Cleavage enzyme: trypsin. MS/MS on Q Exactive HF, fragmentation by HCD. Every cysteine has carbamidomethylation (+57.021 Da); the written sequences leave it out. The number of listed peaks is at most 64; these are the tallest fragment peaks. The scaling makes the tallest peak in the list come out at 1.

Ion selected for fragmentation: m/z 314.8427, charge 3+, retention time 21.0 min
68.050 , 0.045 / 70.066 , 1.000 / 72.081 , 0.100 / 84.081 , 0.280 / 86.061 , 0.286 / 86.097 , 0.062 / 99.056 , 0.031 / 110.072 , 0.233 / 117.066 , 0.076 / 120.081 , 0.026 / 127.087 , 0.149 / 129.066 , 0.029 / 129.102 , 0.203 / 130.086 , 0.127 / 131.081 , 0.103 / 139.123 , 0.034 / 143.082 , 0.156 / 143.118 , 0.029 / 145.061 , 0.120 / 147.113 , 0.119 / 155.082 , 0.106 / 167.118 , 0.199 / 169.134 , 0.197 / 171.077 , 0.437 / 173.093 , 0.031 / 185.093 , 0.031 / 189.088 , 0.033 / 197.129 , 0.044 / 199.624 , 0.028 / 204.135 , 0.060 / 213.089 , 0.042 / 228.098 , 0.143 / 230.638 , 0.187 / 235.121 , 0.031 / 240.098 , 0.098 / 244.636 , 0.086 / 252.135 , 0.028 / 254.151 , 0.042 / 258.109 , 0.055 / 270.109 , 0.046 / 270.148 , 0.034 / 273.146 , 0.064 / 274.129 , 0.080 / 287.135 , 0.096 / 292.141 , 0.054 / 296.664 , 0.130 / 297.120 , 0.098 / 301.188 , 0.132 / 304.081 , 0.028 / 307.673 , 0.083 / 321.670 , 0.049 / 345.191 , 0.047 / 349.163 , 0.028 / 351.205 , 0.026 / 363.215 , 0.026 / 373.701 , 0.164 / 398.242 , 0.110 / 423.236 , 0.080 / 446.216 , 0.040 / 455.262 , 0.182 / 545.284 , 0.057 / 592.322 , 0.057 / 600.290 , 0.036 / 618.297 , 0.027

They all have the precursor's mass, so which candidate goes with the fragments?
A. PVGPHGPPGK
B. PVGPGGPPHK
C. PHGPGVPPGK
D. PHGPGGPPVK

Answer: A, PVGPHGPPGK. Number of matched b and y ions: 18 for A, 9 for B, 12 for C and 6 for D.

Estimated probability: 0.99
Peak annotations: 70.066 -> imm(P), 84.081 -> imm(K-NH3), 110.072 -> imm(H), 129.102 -> y1-H2O+, 169.134 -> a2+, 455.262 -> y5+, 373.701 -> y8++, 127.087 -> GP-CO internal, 301.188 -> y3+, 296.664 -> y6++, 130.086 -> y1-NH3+, 147.113 -> y1+, 398.242 -> y4+, 155.082 -> GP internal, 72.081 -> imm(V), 244.636 -> b5++, 423.236 -> y9++, 273.146 -> b6++, 204.135 -> y2+, 545.284 -> b6+, 592.322 -> y6+, 292.141 -> GPH internal, 321.670 -> b7++, 345.191 -> y7++, 197.129 -> b2+, 254.151 -> b3+, 235.121 -> PH internal, 252.135 -> GPP internal, 349.163 -> GPHG internal, 199.624 -> y4++, 351.205 -> b4+